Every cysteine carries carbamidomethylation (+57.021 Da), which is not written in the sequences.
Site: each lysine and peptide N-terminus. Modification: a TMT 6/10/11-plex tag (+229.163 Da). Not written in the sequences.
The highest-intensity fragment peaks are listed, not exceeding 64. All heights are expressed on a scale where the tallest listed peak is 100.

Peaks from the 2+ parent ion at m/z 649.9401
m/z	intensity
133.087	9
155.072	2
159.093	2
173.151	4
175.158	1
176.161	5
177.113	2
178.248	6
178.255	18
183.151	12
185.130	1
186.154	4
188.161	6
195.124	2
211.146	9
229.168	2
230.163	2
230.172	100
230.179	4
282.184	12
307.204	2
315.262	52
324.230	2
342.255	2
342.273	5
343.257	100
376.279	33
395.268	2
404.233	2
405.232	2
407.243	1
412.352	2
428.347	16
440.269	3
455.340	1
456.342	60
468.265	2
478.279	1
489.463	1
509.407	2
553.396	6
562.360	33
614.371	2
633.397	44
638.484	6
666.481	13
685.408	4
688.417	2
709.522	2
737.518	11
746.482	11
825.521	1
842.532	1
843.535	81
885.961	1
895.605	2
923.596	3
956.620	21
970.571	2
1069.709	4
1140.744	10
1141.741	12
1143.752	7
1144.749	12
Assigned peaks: 343.257 = b1, 230.172 = intact tag, 843.535 = y5, 456.342 = b2, 315.262 = a1, 633.397 = y3, 376.279 = y1, 562.360 = y2, 956.620 = y6, 428.347 = a2, 666.481 = b4, 183.151 = int(LP-CO), 282.184 = int(PIA), 746.482 = y4, 737.518 = b5, 211.146 = int(LP), 553.396 = b3, 638.484 = a4, 923.596 = b6, 709.522 = a5, 395.268 = int(LPIA), 468.265 = int(PIAW), 895.605 = a6, 159.093 = imm(W), 324.230 = int(LPI), 185.130 = int(IA)
Call: LLPIAWK, probability 99%
Monoisotopic mass: 1297.8528 Da
Precursor mass error: +9.9 ppm
Backbone bonds with an ion: 6 of 6
Species: Desulfitobacterium hafniense

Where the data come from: Species: Desulfitobacterium hafniense DCB-2. Recorded for this sample: strain: DCB-2; material: cells; extract: OFF-Gel peptide fraction; fraction: 12. Peptides were generated by digestion with trypsin. Mass spectrometer: Orbitrap Fusion Lumos. Fragmentation method: HCD.